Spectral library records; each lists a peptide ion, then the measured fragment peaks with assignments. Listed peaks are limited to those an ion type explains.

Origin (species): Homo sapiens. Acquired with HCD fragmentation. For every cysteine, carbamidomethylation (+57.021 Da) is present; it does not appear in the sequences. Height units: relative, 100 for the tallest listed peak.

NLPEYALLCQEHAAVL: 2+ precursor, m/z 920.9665
136.076 5 Y immonium
200.139 100 a_2
228.133 21 b_2
231.170 5 y_2
325.187 7 b_3
390.166 34 internal-PEY
437.211 4 b_4-17
461.201 42 internal-PEYA
510.303 5 y_5
574.288 19 internal-PEYAL
660.328 5 a_6
671.300 7 b_6-17
687.366 19 internal-PEYALL
688.342 4 b_6
767.405 6 y_7
807.398 13 y_14^2
807.902 26 y_14^2 M+1
909.423 15 y_8-18
927.435 30 y_8
1022.504 15 y_9-18
1023.506 16 y_9-17
1040.511 33 y_9
1153.591 26 y_10
1224.632 9 y_11
1387.690 18 y_12
1613.787 23 y_14
Assignment confidence: high, 99%

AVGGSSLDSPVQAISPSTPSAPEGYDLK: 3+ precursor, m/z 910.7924
129.103 8 y_1-18
143.119 17 a_2
147.114 8 y_1
157.098 7 internal-VG
167.083 15 internal-SP-18
171.114 10 b_2
185.093 15 internal-SP
256.131 8 internal-PSA
260.199 14 y_2
325.189 16 internal-PVQ
355.163 14 internal-APEG
373.175 7 internal-SPST
412.221 7 internal-SPVQ
538.769 18 y_10^2
554.294 7 b_7-18
562.217 14 internal-PEGYD
580.286 16 y_11-18^2
589.295 9 y_11^2
595.307 9 y_5
596.345 12 internal-PVQAIS
681.335 25 y_13^2
687.333 12 b_8
724.854 8 y_14^2
725.350 11 y_14^2 M+1
756.360 13 b_9-18
774.369 15 b_9
821.408 55 y_7
871.429 9 b_10
892.444 16 y_8
970.492 14 b_11
979.481 9 y_9
1076.532 100 y_10
1098.548 14 b_12
1151.588 8 b_13-18
1152.566 7 b_13-17
1169.585 28 b_13
1177.589 8 y_11
1264.628 13 y_12
1282.655 9 b_14
1283.660 9 b_14 M+1
1361.665 47 y_13
1448.695 24 y_14
Assignment confidence: high, 99%